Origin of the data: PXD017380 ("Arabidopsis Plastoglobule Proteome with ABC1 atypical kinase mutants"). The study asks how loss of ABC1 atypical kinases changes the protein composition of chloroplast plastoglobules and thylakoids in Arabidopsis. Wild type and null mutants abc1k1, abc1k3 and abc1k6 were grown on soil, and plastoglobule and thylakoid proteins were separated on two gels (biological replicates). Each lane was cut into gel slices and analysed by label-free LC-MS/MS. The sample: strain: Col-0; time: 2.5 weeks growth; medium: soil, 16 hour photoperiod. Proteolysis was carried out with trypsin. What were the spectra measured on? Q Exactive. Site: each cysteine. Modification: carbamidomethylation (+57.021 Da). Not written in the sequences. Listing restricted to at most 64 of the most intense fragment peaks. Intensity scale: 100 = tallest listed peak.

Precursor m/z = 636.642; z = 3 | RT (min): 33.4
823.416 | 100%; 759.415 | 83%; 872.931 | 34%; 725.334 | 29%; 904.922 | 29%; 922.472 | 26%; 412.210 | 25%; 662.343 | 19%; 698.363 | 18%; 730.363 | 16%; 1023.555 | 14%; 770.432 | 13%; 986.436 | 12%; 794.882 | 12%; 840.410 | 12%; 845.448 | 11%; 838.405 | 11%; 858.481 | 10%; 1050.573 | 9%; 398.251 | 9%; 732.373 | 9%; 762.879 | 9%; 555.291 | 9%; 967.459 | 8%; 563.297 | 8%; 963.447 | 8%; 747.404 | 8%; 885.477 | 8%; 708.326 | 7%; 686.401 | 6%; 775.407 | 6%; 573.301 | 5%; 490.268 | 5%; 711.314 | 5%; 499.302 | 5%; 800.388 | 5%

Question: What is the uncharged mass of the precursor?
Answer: 1906.904 Da; that is (m/z − 1.00728) times 3.

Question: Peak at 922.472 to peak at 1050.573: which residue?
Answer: The distance between the peaks is 128.101, which fits the residue mass of lysine (K), 128.095.

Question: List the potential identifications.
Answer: VGYEM[Oxidation]FDKVPYM[Oxidation]QIR - very strong, 99%

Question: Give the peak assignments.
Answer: 398.251: y3-H2O | 412.210: y6++ | 490.268: internal-FDKV | 499.302: y4-CH4SO | 563.297: y4 | 698.363: y11-CH4SO++ | 730.363: y11++ | 759.415: y6-CH4SO | 762.879: y12-CH4SO++ | 794.882: y12++ | 823.416: y6 | 858.481: y7-CH4SO | 904.922: y14++ | 922.472: y7 | 986.436: b8 | 1050.573: y8

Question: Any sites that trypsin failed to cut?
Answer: Yes; the enzyme missed 1, after K8.

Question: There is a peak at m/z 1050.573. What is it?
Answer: The peak at m/z 1050.573 is the ion y8, which here means the last 8 residues (KVPYMQIR), charge 1+.

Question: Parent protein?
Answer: Outer envelope pore protein 21B, chloroplastic (OEP21B, Q9FPG2), residues 133 to 147.

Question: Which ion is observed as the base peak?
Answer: m/z: 823.416 | Ion: y6 | Description: the last 6 residues (PYMQIR), charge 1+